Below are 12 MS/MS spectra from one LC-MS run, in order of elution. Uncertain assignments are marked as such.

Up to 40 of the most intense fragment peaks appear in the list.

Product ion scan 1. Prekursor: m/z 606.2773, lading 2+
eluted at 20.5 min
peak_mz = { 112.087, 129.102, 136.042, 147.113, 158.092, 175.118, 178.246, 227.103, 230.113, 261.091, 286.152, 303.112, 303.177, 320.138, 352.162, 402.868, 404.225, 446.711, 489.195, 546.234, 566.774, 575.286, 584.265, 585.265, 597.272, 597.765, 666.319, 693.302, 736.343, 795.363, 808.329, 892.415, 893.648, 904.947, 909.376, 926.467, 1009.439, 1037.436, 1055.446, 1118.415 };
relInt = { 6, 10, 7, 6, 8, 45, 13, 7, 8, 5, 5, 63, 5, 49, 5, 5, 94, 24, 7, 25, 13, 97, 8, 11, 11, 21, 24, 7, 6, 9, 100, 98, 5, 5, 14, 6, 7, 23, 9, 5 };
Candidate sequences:
#1 M[+31.9898]RPEFDTQR, 0.85
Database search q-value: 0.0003
Order not shown by the fragments: M1-R2
Explained peaks: 808.33 [b6], 892.42 [y7], 404.23 [y3], 303.11 [b2-17], 320.14 [b2], 175.12 [y1], 546.23 [b4], 446.71 [y7^2], 666.32 [y5], 1037.44 [b8], 597.77 [prec-17^2], 909.38 [b7], 597.27 [prec-18^2], 795.36 [y6], 230.11 [TQ internal], 158.09 [y1-17], 693.30 [b5], 489.20 [PEFD internal], 1009.44 [a8], 227.10 [PE internal], 136.04 [a1], 112.09 [immonium R-17], 303.18 [y2], 286.15 [y2-17]

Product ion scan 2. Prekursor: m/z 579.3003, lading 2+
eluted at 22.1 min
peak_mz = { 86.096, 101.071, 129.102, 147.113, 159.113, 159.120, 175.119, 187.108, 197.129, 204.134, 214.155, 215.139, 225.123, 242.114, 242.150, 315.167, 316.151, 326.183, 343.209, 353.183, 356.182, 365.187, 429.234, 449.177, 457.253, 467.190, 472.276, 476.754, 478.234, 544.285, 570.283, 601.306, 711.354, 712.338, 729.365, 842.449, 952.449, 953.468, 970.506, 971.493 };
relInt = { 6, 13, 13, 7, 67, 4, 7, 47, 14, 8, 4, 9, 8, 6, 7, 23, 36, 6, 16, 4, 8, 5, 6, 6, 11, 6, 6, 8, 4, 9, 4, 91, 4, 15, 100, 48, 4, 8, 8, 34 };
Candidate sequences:
#1 SVQ[+0.9840]IQGSNPAR, 0.99
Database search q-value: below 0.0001
Order not shown by the fragments: S1-V2, P9-A10
Explained peaks: 729.37 [y7], 601.31 [y6], 159.11 [a2], 842.45 [y8], 187.11 [b2], 316.15 [b3], 971.49 [y9], 343.21 [y3], 712.34 [y7-17], 101.07 [immonium Q], 457.25 [y4], 544.29 [y5], 356.18 [y7-18^2], 242.15 [IQ internal], 175.12 [y1], 86.10 [immonium L/I], 326.18 [y3-17], 429.23 [b4], 365.19 [y7^2], 214.16 [IQ-28 internal], 711.35 [y7-18]

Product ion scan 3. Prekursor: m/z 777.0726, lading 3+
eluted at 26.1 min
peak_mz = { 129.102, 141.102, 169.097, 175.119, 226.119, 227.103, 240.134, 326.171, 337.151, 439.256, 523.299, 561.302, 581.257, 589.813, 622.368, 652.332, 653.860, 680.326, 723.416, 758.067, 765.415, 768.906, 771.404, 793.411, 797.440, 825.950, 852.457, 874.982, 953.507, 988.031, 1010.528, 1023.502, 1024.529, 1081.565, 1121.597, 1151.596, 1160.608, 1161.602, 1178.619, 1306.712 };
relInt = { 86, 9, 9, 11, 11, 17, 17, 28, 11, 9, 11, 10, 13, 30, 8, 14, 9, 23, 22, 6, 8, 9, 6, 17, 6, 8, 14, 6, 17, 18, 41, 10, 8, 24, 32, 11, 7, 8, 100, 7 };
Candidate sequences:
#1 DISGHINLSTLTDDRIDATIR at M+3, 0.55
Explained peaks: 852.46 [y15^2], 175.12 [y1], 1151.60 [b11]

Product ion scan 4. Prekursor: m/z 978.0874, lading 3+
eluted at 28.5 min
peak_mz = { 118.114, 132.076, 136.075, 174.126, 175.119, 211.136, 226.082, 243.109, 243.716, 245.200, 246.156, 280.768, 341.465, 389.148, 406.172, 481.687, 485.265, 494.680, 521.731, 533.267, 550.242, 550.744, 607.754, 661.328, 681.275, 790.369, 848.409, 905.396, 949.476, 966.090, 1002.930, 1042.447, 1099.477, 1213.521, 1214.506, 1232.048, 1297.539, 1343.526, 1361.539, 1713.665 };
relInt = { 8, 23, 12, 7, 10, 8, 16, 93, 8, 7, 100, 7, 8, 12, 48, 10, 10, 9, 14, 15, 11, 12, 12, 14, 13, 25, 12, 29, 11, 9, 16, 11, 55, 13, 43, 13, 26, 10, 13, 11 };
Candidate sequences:
#1 NQYVEIDHEEGAAIM[+15.9949]N[+0.9840]GHDEQATDAR at M+2, 0.90
Order not shown by the fragments: N1-Q2, E5-I14, A22-D24
Explained peaks: 246.16 [y2], 243.11 [b2], 1099.48 [y10], 406.17 [b3], 1214.51 [y11], 905.40 [y8], 1297.54 [b11-17], 790.37 [y7], 226.08 [b2-17], 533.27 [y5], 521.73 [y9^2], 661.33 [y6], 681.28 [y12^2], 1213.52 [y22^2], 1361.54 [y12], 389.15 [b3-17], 136.08 [immonium Y], 550.74 [y10^2 13C], 607.75 [y11^2], 550.24 [y10^2], 1042.45 [y9], 175.12 [y1], 1343.53 [y12-18]

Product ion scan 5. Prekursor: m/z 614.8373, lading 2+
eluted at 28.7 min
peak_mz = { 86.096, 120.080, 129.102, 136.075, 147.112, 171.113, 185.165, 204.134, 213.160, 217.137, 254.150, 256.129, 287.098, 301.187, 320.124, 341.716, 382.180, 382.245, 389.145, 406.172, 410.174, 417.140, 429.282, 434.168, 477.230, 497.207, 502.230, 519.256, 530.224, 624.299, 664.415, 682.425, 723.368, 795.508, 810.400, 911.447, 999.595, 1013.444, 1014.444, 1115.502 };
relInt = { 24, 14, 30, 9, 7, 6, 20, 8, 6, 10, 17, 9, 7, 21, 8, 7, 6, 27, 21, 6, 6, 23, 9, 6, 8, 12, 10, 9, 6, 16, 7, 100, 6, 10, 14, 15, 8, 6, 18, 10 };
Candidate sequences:
#1 NN[+0.9840]GFIPGVKPGK, 0.95
Source protein: Protein translocase subunit SecY (secY, A0A0H5B617)
Protein's organism: Prevotella intermedia
Order not shown by the fragments: N1-N2, P6-V8
Explained peaks: 682.43 [y7], 129.10 [y1-18], 382.25 [PGVK internal], 86.10 [immonium L/I], 417.14 [b4-17], 301.19 [y3], 254.15 [PGV internal], 120.08 [immonium F], 795.51 [y8], 429.28 [y4], 320.12 [N[+0.9840]GF internal], 204.13 [y2], 999.60 [y10], 147.11 [y1], 287.10 [b3], 341.72 [y7^2], 530.22 [b5-17], 406.17 [a4], 434.17 [b4]

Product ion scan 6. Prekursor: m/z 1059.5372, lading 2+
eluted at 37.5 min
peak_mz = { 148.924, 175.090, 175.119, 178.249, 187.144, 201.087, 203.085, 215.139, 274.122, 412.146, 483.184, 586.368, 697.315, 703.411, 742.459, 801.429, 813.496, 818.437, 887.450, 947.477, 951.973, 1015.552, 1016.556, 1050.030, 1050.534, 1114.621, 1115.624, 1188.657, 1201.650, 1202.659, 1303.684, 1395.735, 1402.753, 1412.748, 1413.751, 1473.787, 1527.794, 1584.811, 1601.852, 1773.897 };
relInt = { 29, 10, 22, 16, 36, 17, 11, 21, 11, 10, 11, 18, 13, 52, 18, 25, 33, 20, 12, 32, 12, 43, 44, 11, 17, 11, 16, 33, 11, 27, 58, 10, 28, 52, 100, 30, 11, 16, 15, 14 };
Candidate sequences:
#1 TLEGDGAAVDKLEDTQSVLR at M+1, 0.99
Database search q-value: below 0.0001
Order not shown by the fragments: T1-L2, G4-D5, G6-A7, K11-L12, T15-L19
Explained peaks: 1303.68 [y11], 703.41 [y6], 187.14 [a2], 1188.66 [y10], 947.48 [y8], 1473.79 [y13], 1402.75 [y12], 801.43 [y15^2], 175.12 [y1], 215.14 [b2], 818.44 [y7], 1050.53 [prec-17^2], 1584.81 [y15-17], 1601.85 [y15], 1773.90 [y17], 697.32 [b8-18], 887.45 [y17^2], 951.97 [y18^2], 1527.79 [y14-17], 1050.03 [prec-18^2]

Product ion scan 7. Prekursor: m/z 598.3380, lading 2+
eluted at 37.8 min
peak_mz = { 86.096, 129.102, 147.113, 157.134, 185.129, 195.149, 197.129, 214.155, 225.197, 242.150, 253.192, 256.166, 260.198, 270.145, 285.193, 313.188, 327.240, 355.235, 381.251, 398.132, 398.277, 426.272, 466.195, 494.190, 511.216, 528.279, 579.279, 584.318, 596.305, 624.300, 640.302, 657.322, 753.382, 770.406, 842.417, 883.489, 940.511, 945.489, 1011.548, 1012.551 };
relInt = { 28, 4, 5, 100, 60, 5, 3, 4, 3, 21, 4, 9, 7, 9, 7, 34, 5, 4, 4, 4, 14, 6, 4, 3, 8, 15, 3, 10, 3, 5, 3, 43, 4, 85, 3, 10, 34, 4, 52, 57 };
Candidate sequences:
#1 AIAGILENGN[-17.0265]LK, 0.35
#2 AIAGILEN[-17.0265]GNLK, 0.35
These differ only in where the modification sits.
Explained peaks, taking the likeliest candidate: 157.13 [a2], 770.41 [y7], 185.13 [b2], 1012.55 [y10 13C], 1011.55 [y10], 657.32 [y6], 313.19 [b4], 940.51 [y9], 86.10 [immonium L/I], 242.15 [IAG internal], 528.28 [y5], 398.28 [a5], 883.49 [y8], 256.17 [b3], 285.19 [a4], 260.20 [y2], 426.27 [b5], 147.11 [y1], 355.24 [IAGI internal], 753.38 [y7-17], 398.13 [ENGN[-17.0265] internal], 129.10 [y1-18]

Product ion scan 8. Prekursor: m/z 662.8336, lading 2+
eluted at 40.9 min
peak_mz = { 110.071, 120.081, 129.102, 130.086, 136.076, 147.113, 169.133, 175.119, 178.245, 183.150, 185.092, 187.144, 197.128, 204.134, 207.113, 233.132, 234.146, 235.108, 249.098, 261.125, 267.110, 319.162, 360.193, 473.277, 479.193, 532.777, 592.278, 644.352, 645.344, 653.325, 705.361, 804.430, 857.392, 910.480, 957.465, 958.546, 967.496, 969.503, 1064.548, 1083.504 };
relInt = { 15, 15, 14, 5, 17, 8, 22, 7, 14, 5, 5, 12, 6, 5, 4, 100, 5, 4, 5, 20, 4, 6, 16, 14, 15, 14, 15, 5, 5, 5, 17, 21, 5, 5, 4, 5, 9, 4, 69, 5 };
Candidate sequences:
#1 M[+15.9949]IPYVLIC[+57.0215]DGK, 0.99
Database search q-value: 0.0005
Order not shown by the fragments: M1-I2
Explained peaks: 233.13 [a2], 1064.55 [y9], 804.43 [y7], 261.13 [b2], 705.36 [y6], 136.08 [immonium Y], 360.19 [PYV internal], 479.19 [y4], 592.28 [y5], 129.10 [y1-18], 532.78 [y9^2], 473.28 [IPYV internal], 967.50 [y8], 147.11 [y1], 197.13 [b2-64], 319.16 [y3], 130.09 [y1-17], 204.13 [y2]

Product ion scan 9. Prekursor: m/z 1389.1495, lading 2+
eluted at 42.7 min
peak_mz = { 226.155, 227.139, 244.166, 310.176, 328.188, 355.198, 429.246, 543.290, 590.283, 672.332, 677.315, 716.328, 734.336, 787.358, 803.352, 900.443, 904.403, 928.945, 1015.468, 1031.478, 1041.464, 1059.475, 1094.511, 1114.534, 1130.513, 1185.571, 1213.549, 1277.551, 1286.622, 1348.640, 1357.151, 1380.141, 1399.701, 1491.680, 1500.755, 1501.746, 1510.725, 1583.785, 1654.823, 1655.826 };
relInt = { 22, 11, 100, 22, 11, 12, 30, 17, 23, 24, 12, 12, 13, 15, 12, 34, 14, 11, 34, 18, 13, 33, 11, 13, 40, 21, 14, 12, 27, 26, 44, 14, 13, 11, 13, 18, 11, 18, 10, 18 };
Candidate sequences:
#1 [+26.0157]-ISTFDSGSTHAM[+15.9949]TLTAVDLDENGQPK, 0.90
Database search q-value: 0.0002
Order not shown by the fragments: I1-S2, F4-D5, S8-H10, G23-Q24, P25-K26
Explained peaks: 244.17 [y2], 1357.15 [prec-64^2], 1130.51 [b11], 1015.47 [y9], 900.44 [y8], 1059.48 [b10], 429.25 [y4], 1286.62 [y12], 672.33 [y6], 590.28 [b5], 226.16 [y2-18], 310.18 [b3-18], 1185.57 [y11], 1031.48 [a10], 1655.83 [y16-64 13C], 1501.75 [y14 13C], 1583.79 [y15-64], 543.29 [y5], 787.36 [y7], 1213.55 [b12-64], 904.40 [b9-18], 1380.14 [prec-18^2], 734.34 [b7], 1041.46 [b10-18], 1500.76 [y14], 1399.70 [y13], 1114.53 [y10], 803.35 [b8-18], 1277.55 [b12], 716.33 [b7-18], 355.20 [y3-17], 677.32 [b6], 1094.51 [y21^2], 1491.68 [b14], 227.14 [b2], 328.19 [b3], 1654.82 [y16-64]

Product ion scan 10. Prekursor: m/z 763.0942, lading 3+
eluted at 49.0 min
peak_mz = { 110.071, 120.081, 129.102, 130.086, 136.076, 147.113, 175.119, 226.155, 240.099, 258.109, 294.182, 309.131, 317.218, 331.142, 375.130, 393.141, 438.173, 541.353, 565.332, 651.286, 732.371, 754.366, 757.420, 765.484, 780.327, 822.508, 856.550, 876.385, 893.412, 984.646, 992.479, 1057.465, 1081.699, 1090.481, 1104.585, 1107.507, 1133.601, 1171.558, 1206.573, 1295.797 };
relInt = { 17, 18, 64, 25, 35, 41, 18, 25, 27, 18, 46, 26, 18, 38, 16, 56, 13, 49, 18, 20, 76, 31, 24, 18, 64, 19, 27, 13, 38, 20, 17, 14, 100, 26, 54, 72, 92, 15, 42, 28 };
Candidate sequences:
#1 NH[+57.0215]ENVELVDVPKELLALGLK, 0.70
Explained peaks: 1081.70 [y10], 1107.51 [b9], 129.10 [y1-18], 780.33 [b6], 541.35 [y10^2], 1206.57 [b10], 147.11 [y1], 893.41 [b7], 1295.80 [y12], 856.55 [y8], 1090.48 [b9-17], 309.13 [b2], 130.09 [y1-17], 226.16 [PK internal], 757.42 [prec-17^3], 984.65 [y9], 651.29 [b5], 317.22 [y3], 110.07 [immonium H], 992.48 [b8], 438.17 [b3], 876.39 [b7-17]

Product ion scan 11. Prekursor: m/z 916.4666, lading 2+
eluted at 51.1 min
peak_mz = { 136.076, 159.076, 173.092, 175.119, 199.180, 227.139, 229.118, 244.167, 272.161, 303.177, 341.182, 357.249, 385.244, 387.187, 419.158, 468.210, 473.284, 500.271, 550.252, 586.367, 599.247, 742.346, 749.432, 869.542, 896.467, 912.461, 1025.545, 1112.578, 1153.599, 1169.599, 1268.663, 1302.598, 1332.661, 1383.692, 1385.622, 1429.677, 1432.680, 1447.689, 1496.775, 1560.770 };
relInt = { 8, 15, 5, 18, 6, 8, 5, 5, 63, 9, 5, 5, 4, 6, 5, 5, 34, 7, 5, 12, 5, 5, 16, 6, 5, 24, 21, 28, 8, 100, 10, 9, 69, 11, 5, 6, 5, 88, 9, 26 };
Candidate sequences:
#1 TGIIDYGSLM[+31.9898]YLGLQR, 0.90
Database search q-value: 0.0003
Order not shown by the fragments: T1-G2, G13-L14
Explained peaks: 1169.60 [y10], 1447.69 [y12], 1332.66 [y11], 272.16 [b3], 473.28 [y4], 1112.58 [y9], 1560.77 [y13], 912.46 [y7], 1025.55 [y8], 175.12 [y1], 749.43 [y6], 159.08 [b2], 586.37 [y5], 303.18 [y2], 136.08 [immonium Y], 500.27 [b5], 1429.68 [y12-18], 244.17 [a3], 229.12 [ID internal], 357.25 [a4], 385.24 [b4]

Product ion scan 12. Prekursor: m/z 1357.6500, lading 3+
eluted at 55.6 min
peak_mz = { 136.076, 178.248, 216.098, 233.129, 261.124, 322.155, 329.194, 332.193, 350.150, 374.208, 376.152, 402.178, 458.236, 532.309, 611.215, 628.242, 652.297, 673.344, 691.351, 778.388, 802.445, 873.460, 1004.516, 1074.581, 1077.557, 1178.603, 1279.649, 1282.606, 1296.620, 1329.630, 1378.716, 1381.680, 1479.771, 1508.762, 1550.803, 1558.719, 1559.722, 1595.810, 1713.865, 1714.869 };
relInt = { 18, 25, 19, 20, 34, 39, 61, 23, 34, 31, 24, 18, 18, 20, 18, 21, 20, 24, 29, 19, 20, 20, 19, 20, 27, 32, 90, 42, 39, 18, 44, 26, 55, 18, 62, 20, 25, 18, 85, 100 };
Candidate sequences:
#1 VTPIQRPAGSTGRW[+15.9949]YYDPYMYATVTTSSTGQTVELR at M+2, 0.30
#2 VTPIQRPAGSTGRWYYDPYM[+15.9949]YATVTTSSTGQTVELR at M+2, 0.10
#3 VTPIQ[+0.9840]RPAGSTGRWYYDPYM[+15.9949]YATVTTSSTGQTVELR at M+1, 0.10
Explained peaks, taking the likeliest candidate: 1714.87 [y16 13C], 1279.65 [y12], 1713.87 [y16], 1550.80 [y15], 1479.77 [y14], 1378.72 [y13], 1178.60 [y11], 1077.56 [y10], 376.15 [YDP internal], 802.45 [y7], 216.10 [AGS internal], 136.08 [immonium Y]

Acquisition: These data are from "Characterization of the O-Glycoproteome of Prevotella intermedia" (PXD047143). Derived from Prevotella intermedia ATCC 25611 = DSM 20706. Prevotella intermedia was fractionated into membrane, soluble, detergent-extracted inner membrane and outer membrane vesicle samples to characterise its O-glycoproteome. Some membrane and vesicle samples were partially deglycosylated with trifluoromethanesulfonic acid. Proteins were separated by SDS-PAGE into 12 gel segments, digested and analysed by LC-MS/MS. Protease for the digest: trypsin. These spectra were measured on Orbitrap Fusion Lumos.